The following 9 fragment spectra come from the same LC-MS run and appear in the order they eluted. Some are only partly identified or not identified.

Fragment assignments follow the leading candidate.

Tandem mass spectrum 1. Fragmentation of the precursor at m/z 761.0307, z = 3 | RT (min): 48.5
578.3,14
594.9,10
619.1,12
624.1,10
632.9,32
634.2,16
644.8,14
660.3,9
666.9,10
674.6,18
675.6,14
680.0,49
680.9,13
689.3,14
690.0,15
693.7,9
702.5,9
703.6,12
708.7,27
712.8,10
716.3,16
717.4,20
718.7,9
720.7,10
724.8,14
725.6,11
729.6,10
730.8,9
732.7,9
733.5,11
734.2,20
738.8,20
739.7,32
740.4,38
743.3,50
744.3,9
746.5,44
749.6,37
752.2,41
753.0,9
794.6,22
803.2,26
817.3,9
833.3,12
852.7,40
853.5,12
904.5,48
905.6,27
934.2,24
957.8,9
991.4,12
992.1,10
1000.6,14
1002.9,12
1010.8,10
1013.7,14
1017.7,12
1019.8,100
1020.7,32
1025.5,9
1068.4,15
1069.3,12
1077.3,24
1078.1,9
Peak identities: y18(2+) (1019.8); y18(3+) (680.0); y8 (904.5); y15(2+) (852.7); b11(2+) (632.9); y8+i (905.6); y14(2+) (803.2); y16(2+) (934.2); y19(2+) (1077.3); b5 or y10(2+) (578.3); b13(2+) (724.8); y7 (833.3); y12(2+) (703.6); y9 (1017.7)
Putative peptide: [+57.0215]-ADGNYVQAHNHIAALNEQMK (moderate, 70%); AD[+57.0215]GNYVQAHNHIAALNEQMK (very weak, 10%)
The peaks do not settle the modification site.

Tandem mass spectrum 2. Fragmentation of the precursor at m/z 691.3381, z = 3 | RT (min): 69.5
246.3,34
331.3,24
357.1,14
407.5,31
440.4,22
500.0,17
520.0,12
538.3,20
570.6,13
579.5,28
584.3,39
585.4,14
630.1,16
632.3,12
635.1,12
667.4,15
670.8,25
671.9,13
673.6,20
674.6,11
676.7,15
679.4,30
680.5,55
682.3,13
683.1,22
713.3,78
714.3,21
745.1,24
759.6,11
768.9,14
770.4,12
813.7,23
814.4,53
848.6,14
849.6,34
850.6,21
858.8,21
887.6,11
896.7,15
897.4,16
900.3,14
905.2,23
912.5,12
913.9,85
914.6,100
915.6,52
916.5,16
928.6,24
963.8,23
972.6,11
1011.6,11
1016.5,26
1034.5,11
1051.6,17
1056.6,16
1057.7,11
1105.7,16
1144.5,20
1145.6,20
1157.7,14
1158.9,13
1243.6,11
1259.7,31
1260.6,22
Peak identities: -
Putative peptide: none found

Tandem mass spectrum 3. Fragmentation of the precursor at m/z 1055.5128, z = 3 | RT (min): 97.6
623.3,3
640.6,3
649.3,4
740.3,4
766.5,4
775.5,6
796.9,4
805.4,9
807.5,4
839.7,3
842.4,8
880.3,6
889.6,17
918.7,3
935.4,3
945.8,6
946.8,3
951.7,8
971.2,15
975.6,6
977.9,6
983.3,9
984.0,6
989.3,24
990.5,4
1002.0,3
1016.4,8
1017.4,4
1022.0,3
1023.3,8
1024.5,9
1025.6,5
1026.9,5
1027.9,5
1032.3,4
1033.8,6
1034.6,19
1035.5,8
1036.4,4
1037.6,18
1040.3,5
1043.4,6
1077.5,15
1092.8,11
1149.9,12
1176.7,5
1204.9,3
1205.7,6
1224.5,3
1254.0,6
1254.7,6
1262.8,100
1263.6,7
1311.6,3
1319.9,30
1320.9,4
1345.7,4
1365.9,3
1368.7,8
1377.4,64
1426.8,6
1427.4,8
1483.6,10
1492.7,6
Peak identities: y22(2+) (1262.8); y24(2+) (1377.4); y23(2+) (1319.9); y16(2+) (889.6); b10-H2O (1077.5); y17(2+) (971.2); y20(2+) (1149.9); y19(2+) (1092.8); y26(2+) (1483.6); y24-H2O(2+) (1368.7); y25(2+) (1427.4); y14(2+) (775.5); b6-NH3 (623.3); b11 (1224.5)
Putative peptide: VVLVDNPENN[+0.9840]EYPMAINSTNKDEVFVGR (weak, 45%); VVLVDNPEN[+0.9840]NEYPMAINSTNKDEVFVGR (very weak, 30%); VVLVDN[+0.9840]PENNEYPMAINSTNKDEVFVGR (very weak, 5%)
The peaks do not settle the modification site.

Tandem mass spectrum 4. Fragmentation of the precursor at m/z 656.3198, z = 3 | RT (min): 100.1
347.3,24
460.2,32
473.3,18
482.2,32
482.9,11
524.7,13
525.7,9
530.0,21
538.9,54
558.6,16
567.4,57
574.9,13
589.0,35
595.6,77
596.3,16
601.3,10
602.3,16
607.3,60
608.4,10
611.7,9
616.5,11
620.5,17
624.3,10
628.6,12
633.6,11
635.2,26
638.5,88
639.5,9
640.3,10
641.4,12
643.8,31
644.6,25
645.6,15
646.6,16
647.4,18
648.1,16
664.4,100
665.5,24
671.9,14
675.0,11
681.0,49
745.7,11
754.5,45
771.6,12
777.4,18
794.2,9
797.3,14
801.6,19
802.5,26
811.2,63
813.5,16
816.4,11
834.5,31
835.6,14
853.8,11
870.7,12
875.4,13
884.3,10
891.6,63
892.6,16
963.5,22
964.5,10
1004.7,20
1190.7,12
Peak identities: y6 (664.4); b11(2+) (595.6); y9 (891.6); b15(2+) (811.2); y5 (607.3); b10(2+) (567.4); b9(2+) (538.9); b13(2+) (681.0); b14(2+) (754.5); y4 (460.2); b8(2+) (482.2); y8 (834.5); y6+i (665.5); y3 (347.3); b8 (963.5); b9-H2O(2+) (530.0); y10 (1004.7); y7 (777.4); y6-NH3 (647.4); y9+i (892.6); y8+i (835.6); b11 (1190.7); y16(2+) (853.8); b7 (816.4); y5+i (608.4); b8+i (964.5); y12(2+) (611.7)
Putative peptide: NFRDDPAM[+15.9949]IGGIGFLN[+0.9840]GR (strong, 90%)

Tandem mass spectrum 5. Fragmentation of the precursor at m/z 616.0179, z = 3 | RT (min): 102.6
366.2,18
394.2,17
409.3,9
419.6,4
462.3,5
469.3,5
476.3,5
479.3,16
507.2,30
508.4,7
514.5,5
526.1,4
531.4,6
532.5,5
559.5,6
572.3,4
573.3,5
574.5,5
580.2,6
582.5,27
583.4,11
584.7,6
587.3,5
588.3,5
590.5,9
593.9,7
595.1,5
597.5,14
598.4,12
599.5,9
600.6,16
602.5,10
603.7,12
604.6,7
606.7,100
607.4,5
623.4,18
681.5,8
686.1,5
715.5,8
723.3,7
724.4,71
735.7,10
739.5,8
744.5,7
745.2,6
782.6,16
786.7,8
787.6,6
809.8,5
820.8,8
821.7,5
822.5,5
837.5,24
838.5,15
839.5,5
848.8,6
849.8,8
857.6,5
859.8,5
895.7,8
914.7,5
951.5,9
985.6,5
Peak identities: y6 (582.5); y8 (782.6); b9 (951.5); y9 (895.7); y7 (681.5); b7 (739.5); y5 (469.3); b9(2+) (476.3)
Putative peptide: M[+15.9949]GRPAVE[-18.0106]VILTVLHAGGK (moderate, 75%); MGRP[+15.9949]AVE[-18.0106]VILTVLHAGGK (very weak, 5%)
The peaks do not settle the modification site.

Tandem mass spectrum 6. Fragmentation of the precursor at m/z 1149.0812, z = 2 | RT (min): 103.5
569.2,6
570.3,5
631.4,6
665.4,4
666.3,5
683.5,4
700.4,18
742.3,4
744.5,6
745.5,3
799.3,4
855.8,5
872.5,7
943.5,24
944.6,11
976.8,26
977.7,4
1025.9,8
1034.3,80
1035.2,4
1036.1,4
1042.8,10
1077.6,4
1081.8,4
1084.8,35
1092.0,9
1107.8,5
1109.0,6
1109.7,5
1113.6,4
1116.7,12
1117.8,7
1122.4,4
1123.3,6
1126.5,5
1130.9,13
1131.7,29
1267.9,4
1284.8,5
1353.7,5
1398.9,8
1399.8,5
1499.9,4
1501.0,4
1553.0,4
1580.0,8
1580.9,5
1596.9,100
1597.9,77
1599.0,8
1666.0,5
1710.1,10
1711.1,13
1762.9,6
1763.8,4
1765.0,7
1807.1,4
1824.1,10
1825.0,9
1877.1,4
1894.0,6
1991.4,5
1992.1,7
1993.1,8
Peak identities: y14 (1596.9); y18(2+) (1034.3); y14+i (1597.9); y17(2+) (976.8); y8 (943.5); b6 (700.4); y15+i (1711.1); y8+i (944.6); y9 (1042.8); y16 (1824.1); y15 (1710.1); y19(2+) (1092.0); y16+i (1825.0); y12 (1398.9); y14-NH3 (1580.0); b18-NH3+i (1993.1); b16 (1765.0); b18-NH3 (1992.1); y7 (872.5); b17 (1894.0); y6 (744.5); y5 (631.4); y12+i (1399.8); b12 (1353.7); y14-NH3+i (1580.9); b15 (1666.0); y11 (1284.8); b6-NH3 (683.5); y13+i (1501.0); y13 (1499.9); y16-NH3 (1807.1); b17-NH3 (1877.1); y6+i (745.5)
Putative peptide: NDDKNLPTNQNVAQLVEDLR as its M+1 isotope (very strong, 99%)

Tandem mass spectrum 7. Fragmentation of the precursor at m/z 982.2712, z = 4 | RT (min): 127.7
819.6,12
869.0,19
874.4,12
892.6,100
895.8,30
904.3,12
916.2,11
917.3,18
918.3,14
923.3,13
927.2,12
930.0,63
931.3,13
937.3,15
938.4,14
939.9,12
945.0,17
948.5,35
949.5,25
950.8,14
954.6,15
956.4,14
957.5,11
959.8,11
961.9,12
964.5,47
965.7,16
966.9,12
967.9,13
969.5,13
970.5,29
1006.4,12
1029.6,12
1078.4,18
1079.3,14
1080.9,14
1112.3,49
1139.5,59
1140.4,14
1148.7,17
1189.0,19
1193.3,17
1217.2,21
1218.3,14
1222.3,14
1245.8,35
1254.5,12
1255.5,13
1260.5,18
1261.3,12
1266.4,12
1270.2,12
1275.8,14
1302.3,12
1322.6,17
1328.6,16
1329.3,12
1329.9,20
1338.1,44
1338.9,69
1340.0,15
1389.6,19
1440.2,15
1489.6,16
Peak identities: b32(3+) (1112.3); y8 (948.5); y8+i (949.5); y10 or b12-NH3 (1148.7); b29(2+) (1489.6)
Putative peptide: LDGGAQRVPVATGSLTELTVVLEKQDVTVEQVNEAMK as its M+1 isotope (moderate, 75%)

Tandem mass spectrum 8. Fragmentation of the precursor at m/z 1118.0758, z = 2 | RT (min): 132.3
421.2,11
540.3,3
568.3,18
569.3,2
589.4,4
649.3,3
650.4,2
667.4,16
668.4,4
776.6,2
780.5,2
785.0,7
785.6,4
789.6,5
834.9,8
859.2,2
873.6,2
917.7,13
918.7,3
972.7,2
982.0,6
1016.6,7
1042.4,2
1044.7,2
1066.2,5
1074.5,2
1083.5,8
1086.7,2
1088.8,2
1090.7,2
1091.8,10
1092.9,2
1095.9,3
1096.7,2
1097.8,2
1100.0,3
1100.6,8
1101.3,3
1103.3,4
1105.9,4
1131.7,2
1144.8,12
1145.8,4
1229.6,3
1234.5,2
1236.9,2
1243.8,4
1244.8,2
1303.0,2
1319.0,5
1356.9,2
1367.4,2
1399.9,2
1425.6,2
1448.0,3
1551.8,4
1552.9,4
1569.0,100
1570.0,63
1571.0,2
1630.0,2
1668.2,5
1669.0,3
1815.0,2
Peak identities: y14 (1569.0); y14+i (1570.0); b4 (568.3); b5 (667.4); y8 (917.7); y10 (1144.8); b3 (421.2); b9 (1091.8); y15(2+) (834.9); y9 (1016.6); y14(2+) (785.0); y7 (789.6); y15 (1668.2); y11 (1243.8); y5 (589.4); b5+i (668.4); y10+i (1145.8); y14-NH3 (1551.8); y14-NH3+i (1552.9); y15+i (1669.0); a4 (540.3); y8+i (918.7); b5-H2O (649.3); y11+i (1244.8); b4+i (569.3); b14-NH3 (1630.0); y16 (1815.0); b9+i (1092.9)
Putative peptide: [+57.0215]-TDFFVPNNVQVQSLTEAIR (moderate, 70%)

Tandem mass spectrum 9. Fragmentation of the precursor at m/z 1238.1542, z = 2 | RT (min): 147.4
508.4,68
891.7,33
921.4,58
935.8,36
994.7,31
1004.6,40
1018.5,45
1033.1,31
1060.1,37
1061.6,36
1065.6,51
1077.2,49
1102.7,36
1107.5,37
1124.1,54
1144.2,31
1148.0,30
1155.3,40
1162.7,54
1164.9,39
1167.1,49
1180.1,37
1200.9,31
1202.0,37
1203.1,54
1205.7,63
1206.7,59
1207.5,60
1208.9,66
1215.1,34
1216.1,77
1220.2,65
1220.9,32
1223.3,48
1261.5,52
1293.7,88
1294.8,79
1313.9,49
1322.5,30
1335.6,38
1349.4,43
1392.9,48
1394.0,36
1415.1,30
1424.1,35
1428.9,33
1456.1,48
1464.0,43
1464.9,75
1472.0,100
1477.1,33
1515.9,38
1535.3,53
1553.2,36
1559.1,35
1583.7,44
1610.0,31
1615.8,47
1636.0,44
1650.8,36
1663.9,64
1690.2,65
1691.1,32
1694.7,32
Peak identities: y14 (1472.0); b10 (1162.7); y12 (1313.9); b8 (1004.6); b9 (1061.6); b7 (891.7); y13 (1415.1)
Putative peptide: [+57.0215]-DYVDIVEIGTPIIYNEGLPAVK (very weak, 25%)

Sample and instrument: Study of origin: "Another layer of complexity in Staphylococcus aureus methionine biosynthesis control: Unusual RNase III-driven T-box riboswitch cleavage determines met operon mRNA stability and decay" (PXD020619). The sample was sourced from Staphylococcus aureus subsp. aureus str. Newman. Experimental condition: strain: Newman; material: cells; medium: chemically defined medium without methionine; treatment: methionine addition after methionine deprivation; dose: 10 mM methionine; time: 60 min after methionine addition; method: Orbitrap Elite, label-free. Digestion protease: trypsin. MS2 fragmentation method: CID. Fragment masses are of low resolution, good to about 0.5 m/z.